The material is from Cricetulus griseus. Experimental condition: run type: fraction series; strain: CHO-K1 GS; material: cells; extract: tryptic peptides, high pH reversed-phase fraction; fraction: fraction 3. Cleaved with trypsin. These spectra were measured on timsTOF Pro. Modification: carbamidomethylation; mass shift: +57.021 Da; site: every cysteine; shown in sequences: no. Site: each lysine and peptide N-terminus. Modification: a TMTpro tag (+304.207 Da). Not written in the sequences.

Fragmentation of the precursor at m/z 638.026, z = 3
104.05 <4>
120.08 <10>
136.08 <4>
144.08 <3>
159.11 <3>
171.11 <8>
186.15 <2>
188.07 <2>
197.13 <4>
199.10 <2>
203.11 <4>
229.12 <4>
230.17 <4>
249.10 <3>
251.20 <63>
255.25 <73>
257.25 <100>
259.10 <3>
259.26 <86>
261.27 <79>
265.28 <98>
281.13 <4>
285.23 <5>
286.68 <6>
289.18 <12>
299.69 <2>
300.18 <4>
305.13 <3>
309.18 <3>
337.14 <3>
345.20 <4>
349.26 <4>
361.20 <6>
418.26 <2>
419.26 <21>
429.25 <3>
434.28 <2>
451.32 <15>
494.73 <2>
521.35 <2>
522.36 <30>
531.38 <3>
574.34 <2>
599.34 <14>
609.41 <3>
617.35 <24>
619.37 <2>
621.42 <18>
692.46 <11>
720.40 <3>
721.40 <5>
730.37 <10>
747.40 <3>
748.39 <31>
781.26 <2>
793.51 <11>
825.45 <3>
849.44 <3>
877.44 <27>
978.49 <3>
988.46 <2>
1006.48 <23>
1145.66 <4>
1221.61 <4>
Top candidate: NPTMEEITAVAK (0.99)
Molecular formula: C71[13C]14H144N16[15N]4O26S
Backbone bonds with an ion: 10 of 11
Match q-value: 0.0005
Protein: Antigen peptide transporter 1 (Tap2, G3HQS9)
Protein positions: 582-593
Taxon: Cricetulus griseus
Neutral mass: 1911.056 Da
Identified fragments:
104.05 <4> [imm. M]
120.08 <10> [?]
136.08 <4> [?]
144.08 <3> [?]
159.11 <3> [?]
171.11 <8> [?]
186.15 <2> [?]
188.07 <2> [?]
197.13 <4> [?]
199.10 <2> [?]
203.11 <4> [?]
229.12 <4> [?]
230.17 <4> [?]
249.10 <3> [?]
251.20 <63> [?]
255.25 <73> [?]
257.25 <100> [?]
259.10 <3> [?]
259.26 <86> [?]
261.27 <79> [?]
265.28 <98> [?]
281.13 <4> [?]
285.23 <5> [?]
286.68 <6> [?]
289.18 <12> [?]
299.69 <2> [?]
300.18 <4> [?]
305.13 <3> [?]
309.18 <3> [?]
337.14 <3> [?]
345.20 <4> [?]
349.26 <4> [?]
361.20 <6> [?]
418.26 <2> [?]
419.26 <21> [b1]
429.25 <3> [?]
434.28 <2> [?]
451.32 <15> [y1]
494.73 <2> [?]
521.35 <2> [?]
522.36 <30> [y2]
531.38 <3> [?]
574.34 <2> [?]
599.34 <14> [b3-H2O]
609.41 <3> [?]
617.35 <24> [b3]
619.37 <2> [?]
621.42 <18> [y3]
692.46 <11> [y4]
720.40 <3> [a4]
721.40 <5> [?]
730.37 <10> [?]
747.40 <3> [?]
748.39 <31> [b4]
781.26 <2> [?]
793.51 <11> [y5]
825.45 <3> [?]
849.44 <3> [a5]
877.44 <27> [b5]
978.49 <3> [a6]
988.46 <2> [b6-H2O]
1006.48 <23> [b6]
1145.66 <4> [?]
1221.61 <4> [?]